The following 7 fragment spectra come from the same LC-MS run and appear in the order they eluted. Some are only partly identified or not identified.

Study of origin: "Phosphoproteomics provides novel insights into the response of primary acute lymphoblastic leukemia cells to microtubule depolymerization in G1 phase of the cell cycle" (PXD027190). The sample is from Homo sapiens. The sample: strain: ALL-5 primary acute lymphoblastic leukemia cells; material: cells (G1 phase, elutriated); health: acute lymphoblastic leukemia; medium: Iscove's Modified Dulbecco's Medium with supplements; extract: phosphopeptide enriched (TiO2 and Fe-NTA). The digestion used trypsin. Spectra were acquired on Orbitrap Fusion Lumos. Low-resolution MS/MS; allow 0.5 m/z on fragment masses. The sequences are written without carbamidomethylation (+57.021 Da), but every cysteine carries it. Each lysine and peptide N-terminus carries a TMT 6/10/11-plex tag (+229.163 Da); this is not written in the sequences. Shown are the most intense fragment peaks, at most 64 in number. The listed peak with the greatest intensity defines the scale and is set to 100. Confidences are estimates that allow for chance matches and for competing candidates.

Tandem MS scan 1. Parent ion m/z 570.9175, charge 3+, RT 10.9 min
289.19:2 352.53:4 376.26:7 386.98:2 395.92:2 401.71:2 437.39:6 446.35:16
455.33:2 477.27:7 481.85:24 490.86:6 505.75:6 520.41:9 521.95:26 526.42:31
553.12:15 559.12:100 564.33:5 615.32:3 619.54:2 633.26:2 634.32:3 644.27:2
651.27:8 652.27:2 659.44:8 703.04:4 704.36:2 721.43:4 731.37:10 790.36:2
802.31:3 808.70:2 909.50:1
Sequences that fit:
1. TDSTSSTAS[Phospho]STSNR - 0.60
2. TDSTSSTASS[Phospho]TSNR - 0.35
The peaks do not settle the modification site.
Protein: Phosphoinositide 3-kinase adapter protein 1 (PIK3AP1, Q6ZUJ8) | Position in protein: 716-729 | Organism: Homo sapiens
What each peak is (first sequence):
289.19  y2
376.26  y3
477.27  y4
564.33  y5
731.37  y6
802.31  y7
446.35  b2
634.32  b4
721.43  b5
909.50  b7
455.33  b7++
633.26  y6-H3PO4
704.36  y7-H3PO4
481.85  b8-H2O++
619.54  b11-H3PO4++
659.44  b11-H2O++
703.04  b12-H2O++

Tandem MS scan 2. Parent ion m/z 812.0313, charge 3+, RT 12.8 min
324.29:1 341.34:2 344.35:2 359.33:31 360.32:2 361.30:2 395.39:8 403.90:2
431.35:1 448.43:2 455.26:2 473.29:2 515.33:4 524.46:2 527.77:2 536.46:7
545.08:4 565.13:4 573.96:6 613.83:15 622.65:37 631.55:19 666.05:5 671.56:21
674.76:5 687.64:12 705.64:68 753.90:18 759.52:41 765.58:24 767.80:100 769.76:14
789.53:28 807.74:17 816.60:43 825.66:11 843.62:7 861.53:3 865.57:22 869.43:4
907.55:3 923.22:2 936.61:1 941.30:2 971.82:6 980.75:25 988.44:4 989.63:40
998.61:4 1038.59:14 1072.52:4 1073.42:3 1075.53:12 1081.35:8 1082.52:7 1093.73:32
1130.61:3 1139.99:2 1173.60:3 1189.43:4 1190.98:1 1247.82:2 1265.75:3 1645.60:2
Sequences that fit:
1. NSSRDS[Phospho]GRGDSVSDSGSDALR - 0.40
2. NSSRDSGRGDS[Phospho]VSDSGSDALR - 0.30
3. NSS[Phospho]RDSGRGDSVSDSGSDALR - 0.15
4. NSSRDSGRGDSVS[Phospho]DSGSDALR - 0.05
The peaks do not settle the modification site.
Protein: Programmed cell death protein 4 (PDCD4, Q53EL6) | Position in protein: 66-86 | Organism: Homo sapiens
What each peak is (first sequence):
359.33  y3
705.64  y7
907.55  y9
1093.73  y11
1265.75  y13
344.35  b1
431.35  b2
674.76  b4
789.53  b5
395.39  b5++
613.83  b9++
671.56  b10++
807.74  b13++
865.57  b14++
980.75  b17++
1038.59  b18++
1130.61  b20++
1075.53  y11-H2O
536.46  b8-H3PO4++
565.13  b9-H3PO4++
622.65  b10-H3PO4++
666.05  b11-H3PO4++
816.60  b14-H3PO4++
573.96  b15-H3PO4+++
989.63  b18-H3PO4++
360.32  y3 isotope

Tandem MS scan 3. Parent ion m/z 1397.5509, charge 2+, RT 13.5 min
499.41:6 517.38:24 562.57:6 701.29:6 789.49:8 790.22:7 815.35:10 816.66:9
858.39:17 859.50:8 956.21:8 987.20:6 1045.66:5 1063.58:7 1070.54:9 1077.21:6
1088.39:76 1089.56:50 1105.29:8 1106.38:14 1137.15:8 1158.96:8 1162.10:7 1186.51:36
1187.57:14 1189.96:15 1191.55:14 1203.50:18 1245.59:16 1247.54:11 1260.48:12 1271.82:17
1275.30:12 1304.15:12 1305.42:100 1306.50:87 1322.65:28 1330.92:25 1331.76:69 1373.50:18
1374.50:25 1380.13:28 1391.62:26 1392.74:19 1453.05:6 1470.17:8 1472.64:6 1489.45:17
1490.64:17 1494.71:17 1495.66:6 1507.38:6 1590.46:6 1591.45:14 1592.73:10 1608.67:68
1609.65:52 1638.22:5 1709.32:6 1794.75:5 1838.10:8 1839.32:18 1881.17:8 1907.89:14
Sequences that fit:
1. EASPSNSCQDSTDTES[Phospho]NNEEQR - 0.98
Bonds covered: 7 of 21 | Protein: DNA-binding protein Ikaros (IKZF1, Q13422) | Position in protein: 387-408 | Organism: Homo sapiens
What each peak is:
789.49  y6
956.21  y7
1186.51  y9
1489.45  y12
517.38  b3
701.29  b5
815.35  b6
1305.42  b10
1608.67  b13
858.39  y7-H3PO4
987.20  y8-H3PO4
1088.39  y9-H3PO4
1203.50  y10-H3PO4
1391.62  y12-H3PO4
1472.64  y12-NH3
1794.75  y15-H3PO4
499.41  b3-H2O
1045.66  b8-NH3
1374.50  b11-H2O
1907.89  b16-H3PO4
859.50  y7-H3PO4 isotope
1089.56  y9-H3PO4 isotope
1187.57  y9 isotope
1306.50  b10 isotope
1490.64  y12 isotope
1609.65  b13 isotope

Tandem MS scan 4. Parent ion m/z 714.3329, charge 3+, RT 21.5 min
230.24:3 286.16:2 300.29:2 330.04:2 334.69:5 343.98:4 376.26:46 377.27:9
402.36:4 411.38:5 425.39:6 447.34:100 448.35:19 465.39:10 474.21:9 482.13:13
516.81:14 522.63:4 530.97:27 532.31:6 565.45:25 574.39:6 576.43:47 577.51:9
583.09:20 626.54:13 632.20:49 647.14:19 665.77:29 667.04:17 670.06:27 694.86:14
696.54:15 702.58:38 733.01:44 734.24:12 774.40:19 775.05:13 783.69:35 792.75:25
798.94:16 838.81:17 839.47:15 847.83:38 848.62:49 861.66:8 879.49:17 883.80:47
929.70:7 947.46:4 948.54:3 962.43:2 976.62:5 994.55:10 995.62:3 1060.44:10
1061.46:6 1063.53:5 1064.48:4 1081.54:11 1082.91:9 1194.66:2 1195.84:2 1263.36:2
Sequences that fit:
1. YS[Phospho]HSYLSDSDTEAK - 0.80
2. YSHS[Phospho]YLSDSDTEAK - 0.20
The peaks do not settle the modification site.
Protein: Unconventional myosin-XVIIIa (MYO18A, Q92614) | Position in protein: 2035-2048 | Organism: Homo sapiens
What each peak is (first sequence):
376.26  y1
447.34  y2
576.43  y3
879.49  y6
994.55  y7
1081.54  y8
1194.66  y9
947.46  b5
474.21  b5++
1060.44  b6
530.97  b6++
574.39  b7++
632.20  b8++
733.01  b10++
783.69  b11++
847.83  b12++
883.80  b13++
1063.53  y8-H2O
300.29  b3-H3PO4++
343.98  b4-H3PO4++
425.39  b5-H3PO4++
962.43  b6-H3PO4
565.45  b7-H2O++
583.09  b8-H3PO4++
626.54  b9-H3PO4++
798.94  b12-H3PO4++
838.81  b12-H2O++
774.40  y5-H2O or b11-H2O++
377.27  y1 isotope
448.35  y2 isotope
577.51  y3 isotope
948.54  b5 isotope
995.62  y7 isotope
1061.46  b6 isotope

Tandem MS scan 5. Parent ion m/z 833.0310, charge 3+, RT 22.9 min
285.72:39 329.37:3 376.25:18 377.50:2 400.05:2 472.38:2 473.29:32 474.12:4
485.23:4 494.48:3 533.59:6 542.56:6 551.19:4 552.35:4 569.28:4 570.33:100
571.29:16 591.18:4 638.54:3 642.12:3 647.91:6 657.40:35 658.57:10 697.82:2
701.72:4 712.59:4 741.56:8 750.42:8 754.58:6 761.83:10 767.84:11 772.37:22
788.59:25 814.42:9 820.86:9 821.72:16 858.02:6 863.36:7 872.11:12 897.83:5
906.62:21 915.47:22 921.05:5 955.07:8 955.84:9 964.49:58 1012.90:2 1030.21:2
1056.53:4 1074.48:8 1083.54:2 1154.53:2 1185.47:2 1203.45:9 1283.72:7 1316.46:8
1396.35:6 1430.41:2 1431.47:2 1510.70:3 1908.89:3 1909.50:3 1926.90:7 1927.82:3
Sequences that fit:
1. SAS[Phospho]SDTSEELNS[Phospho]QDSPPK - 0.40
2. SASS[Phospho]DTSEELNS[Phospho]QDSPPK - 0.35
3. S[Phospho]ASSDTSEELNS[Phospho]QDSPPK - 0.10
The peaks do not settle the modification site.
Protein: Na(+)/H(+) exchange regulatory cofactor NHE-RF1 (NHERF1, O14745) | Position in protein: 288-305 | Organism: Homo sapiens
What each peak is (first sequence):
376.25  y1
473.29  y2
570.33  y3
285.72  y3++
657.40  y4
329.37  y4++
772.37  y5
591.18  y8++
647.91  y9++
712.59  y10++
820.86  y12++
642.12  b4
1074.48  b8
1203.45  b9
1316.46  b10
863.36  b13++
921.05  b14++
964.49  b15++
552.35  y3-H2O
485.23  y7-H3PO4++
1083.54  y8-H3PO4
767.84  y11-H2O++
821.72  y13-H3PO4++
1056.53  b8-H2O
1185.47  b9-H2O
750.42  b12-H3PO4++
814.42  b13-H3PO4++
872.11  b14-H3PO4++
915.47  b15-H3PO4++
1926.90  b16-H3PO4
955.84  b15-H2O++ or b15-NH3++
474.12  y2 isotope
571.29  y3 isotope
658.57  y4 isotope

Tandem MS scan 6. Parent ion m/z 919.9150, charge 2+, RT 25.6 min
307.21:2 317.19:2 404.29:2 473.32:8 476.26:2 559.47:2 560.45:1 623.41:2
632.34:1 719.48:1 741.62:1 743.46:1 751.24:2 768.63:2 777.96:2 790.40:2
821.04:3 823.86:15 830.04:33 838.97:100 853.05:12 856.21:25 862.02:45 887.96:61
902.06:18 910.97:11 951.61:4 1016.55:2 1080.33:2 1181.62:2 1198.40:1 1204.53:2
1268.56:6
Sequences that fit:
1. SSS[Phospho]STEQSLM[Oxidation]MGLR - 0.70
2. SSS[Phospho]STEQSLMM[Oxidation]GLR - 0.15
3. SS[Phospho]SSTEQSLM[Oxidation]MGLR - 0.05
The peaks do not settle the modification site.
Protein: Zinc finger protein 687 (ZNF687, Q8N1G0) | Position in protein: 1116-1129 | Organism: Homo sapiens
What each peak is (first sequence):
623.41  y5
951.61  y8
1268.56  y11
317.19  b1
404.29  b2
1016.55  b7
473.32  b3-H3PO4
560.45  b4-H3PO4
790.40  b6-H3PO4
910.97  prec-H2O++

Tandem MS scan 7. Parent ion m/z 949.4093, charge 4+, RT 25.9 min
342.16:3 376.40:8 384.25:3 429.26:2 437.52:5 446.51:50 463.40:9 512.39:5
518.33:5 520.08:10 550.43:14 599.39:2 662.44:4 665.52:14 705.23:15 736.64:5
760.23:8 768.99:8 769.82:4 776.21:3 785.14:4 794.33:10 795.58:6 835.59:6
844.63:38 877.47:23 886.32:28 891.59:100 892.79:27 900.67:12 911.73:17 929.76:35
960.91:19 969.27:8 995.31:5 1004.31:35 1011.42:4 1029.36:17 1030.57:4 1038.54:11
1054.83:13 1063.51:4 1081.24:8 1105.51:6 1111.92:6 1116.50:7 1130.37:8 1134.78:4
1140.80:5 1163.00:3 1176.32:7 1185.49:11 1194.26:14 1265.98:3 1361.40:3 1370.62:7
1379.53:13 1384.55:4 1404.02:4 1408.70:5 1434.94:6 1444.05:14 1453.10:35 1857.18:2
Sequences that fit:
1. TDS[Phospho]FSSM[Oxidation]TSDSDTTSPTGQQPSDAFPEDSSK - 0.25
2. T[Phospho]DSFSSM[Oxidation]TSDSDTTSPTGQQPSDAFPEDSSK - 0.25
3. TDSFSS[Phospho]M[Oxidation]TSDSDTTSPTGQQPSDAFPEDSSK - 0.15
4. TDSFS[Phospho]SM[Oxidation]TSDSDTTSPTGQQPSDAFPEDSSK - 0.10
The peaks do not settle the modification site.
What each peak is (first sequence):
376.40  y1
463.40  y2
550.43  y3
665.52  y4
794.33  y5
891.59  y6
1038.54  y7
520.08  y7++
1408.70  y11
705.23  y11++
768.99  y12++
911.73  y15++
960.91  y16++
1004.31  y17++
1054.83  y18++
1105.51  y19++
1163.00  y20++
760.23  b4
1384.55  b10
844.63  b13++
1130.37  b19++
1194.26  b20++
1379.53  b24++
662.44  b4-H3PO4
1063.51  b7-H2O
929.76  b15-H2O++
1081.24  b19-H3PO4++
1404.02  b25-H3PO4++
446.51  b2 or y6++
892.79  y6 isotope